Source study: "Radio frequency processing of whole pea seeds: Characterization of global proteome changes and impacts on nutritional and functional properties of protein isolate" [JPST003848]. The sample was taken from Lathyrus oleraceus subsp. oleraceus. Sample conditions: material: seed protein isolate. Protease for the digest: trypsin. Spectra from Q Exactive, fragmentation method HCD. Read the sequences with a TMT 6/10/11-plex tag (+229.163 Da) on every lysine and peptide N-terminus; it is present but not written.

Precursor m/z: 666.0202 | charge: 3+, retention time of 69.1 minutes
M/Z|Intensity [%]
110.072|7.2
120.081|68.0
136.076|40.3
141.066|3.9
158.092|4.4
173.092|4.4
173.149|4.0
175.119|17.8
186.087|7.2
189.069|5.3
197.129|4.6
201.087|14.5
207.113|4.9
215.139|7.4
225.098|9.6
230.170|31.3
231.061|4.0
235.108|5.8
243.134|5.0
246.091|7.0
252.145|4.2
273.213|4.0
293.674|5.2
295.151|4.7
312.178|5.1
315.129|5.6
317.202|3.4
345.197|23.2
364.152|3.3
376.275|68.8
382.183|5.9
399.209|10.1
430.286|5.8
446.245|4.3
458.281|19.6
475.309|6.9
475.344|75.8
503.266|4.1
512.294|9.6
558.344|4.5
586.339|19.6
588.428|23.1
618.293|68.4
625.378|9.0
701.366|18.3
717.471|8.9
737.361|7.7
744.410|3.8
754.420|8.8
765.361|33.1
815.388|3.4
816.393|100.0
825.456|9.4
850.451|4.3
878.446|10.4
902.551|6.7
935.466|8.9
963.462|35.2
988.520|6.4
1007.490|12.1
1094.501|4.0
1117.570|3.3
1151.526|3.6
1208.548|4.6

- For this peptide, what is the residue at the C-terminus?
  K, that is, lysine.

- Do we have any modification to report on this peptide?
  None.

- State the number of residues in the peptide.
  Residue count: 14.

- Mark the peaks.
  b5: 816.39
y2: 475.34
y1: 376.28
imm F: 120.08
b6: 963.46
whole tag: 230.17
b1: 345.20
y3: 588.43
b2: 458.28
b3: 586.34
b4: 701.37
internal AE: 201.09
y4: 717.47
a6: 935.47
internal EI-28: 215.14
internal GGA: 186.09
internal MGG: 246.09
y7: 902.55
a2: 430.29
internal GGAE: 315.13
internal MG: 189.07
internal EI: 243.13
b9: 1208.55
a3: 558.34
internal AE-28: 173.09
internal DD: 231.06
b7: 1094.50
b8: 1151.53
a1: 317.20

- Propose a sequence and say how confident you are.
  DLQDDFMGGAEIVK - 99%

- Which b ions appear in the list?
  b1, b2, b3, b4, b5, b6, b7, b8 and b9.

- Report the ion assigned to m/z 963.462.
  That's b6 at m/z 963.462, in other words the first 6 residues (DLQDDF), charge 1+.

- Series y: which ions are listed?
  y1, y2, y3, y4 and y7.